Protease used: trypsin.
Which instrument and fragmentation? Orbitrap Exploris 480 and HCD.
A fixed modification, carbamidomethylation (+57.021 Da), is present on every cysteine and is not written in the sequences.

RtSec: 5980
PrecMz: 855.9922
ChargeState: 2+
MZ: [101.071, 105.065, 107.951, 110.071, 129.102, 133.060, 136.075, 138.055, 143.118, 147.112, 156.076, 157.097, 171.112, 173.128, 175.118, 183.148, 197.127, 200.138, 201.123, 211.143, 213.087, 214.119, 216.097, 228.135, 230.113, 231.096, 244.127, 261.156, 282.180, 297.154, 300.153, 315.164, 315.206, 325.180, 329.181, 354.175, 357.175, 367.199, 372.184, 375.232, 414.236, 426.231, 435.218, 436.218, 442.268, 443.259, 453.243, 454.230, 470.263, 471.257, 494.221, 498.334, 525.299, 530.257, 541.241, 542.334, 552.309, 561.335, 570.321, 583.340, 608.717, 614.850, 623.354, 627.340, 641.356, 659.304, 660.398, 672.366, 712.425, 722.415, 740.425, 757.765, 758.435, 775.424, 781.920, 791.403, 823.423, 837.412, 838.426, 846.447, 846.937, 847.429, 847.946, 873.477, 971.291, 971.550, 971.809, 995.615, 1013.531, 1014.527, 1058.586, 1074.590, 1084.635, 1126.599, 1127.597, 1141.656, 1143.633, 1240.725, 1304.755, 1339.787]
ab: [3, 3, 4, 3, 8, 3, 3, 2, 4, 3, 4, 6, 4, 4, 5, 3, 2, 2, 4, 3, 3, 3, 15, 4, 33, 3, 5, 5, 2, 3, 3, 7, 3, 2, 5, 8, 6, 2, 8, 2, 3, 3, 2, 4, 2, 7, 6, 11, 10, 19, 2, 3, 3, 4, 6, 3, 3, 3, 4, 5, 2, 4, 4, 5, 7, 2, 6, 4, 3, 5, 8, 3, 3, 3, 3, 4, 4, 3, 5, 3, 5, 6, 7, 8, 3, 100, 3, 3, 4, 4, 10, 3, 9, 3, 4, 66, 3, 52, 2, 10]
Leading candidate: GVSQVVGLPVDVSSVIR - 0.99
Mass error: +1.3 ppm; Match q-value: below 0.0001; Measured neutral mass: 1709.970 Da
Labelled peaks:
175.118  y(1)+
561.335  y(5)+
660.398  y(6)+
775.424  y(7)+
971.550  y(9)+
1084.635  y(10)+
1141.656  y(11)+
1240.725  y(12)+
1339.787  y(13)+
157.097  b(2)+
244.127  b(3)+
372.184  b(4)+
471.257  b(5)+
570.321  b(6)+
627.340  b(7)+
740.425  b(8)+
354.175  b(4)-H2O+
453.243  b(5)-H2O+
454.230  b(5)-NH3+
552.309  b(6)-H2O+
722.415  b(8)-H2O+
129.102  a(2)+
443.259  a(5)+
143.118  internal GL-CO
171.112  internal GL
183.148  internal LP-CO
197.127  internal PV
200.138  internal QV-CO
211.143  internal LP
216.097  internal SQ
228.135  internal QV
297.154  internal VSQ-H2O
315.164  internal VSQ
414.236  internal VSQV
101.071  imm(Q)